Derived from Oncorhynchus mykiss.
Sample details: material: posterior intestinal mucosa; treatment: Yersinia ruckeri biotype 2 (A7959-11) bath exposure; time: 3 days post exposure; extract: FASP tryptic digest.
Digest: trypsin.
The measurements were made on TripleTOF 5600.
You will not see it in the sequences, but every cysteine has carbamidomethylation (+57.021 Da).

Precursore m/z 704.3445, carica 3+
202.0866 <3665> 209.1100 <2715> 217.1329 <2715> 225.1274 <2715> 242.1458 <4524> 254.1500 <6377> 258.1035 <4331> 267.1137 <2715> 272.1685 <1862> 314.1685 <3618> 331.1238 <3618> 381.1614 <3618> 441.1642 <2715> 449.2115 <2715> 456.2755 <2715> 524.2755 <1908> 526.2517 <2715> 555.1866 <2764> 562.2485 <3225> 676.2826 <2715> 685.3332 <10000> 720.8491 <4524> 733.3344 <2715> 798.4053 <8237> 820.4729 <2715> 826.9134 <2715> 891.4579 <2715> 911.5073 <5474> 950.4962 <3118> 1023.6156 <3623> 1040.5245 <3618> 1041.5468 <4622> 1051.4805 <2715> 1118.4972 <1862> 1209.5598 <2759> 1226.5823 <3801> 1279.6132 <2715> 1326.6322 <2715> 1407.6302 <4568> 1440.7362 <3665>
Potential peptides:
1. NSEQIVDVGEELINEHASK	90%
Formula: C88H143N25O35; Mass error: -2.9 ppm; Intensity explained: 36%; Cleavages seen: 8 of 18; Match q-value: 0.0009
Ions assigned:
| m/z | ion |
|---|---|
| 314.1685 | internal VDV |
| 331.1238 | b3 |
| 441.1642 | b4-H2O |
| 685.3332 | y6 |
| 720.8491 | y13^2 |
| 798.4053 | y7 |
| 826.9134 | y15^2 |
| 911.5073 | y8 |
| 1040.5245 | y9 |
| 1209.5598 | y11-NH3 |
| 1226.5823 | y11 |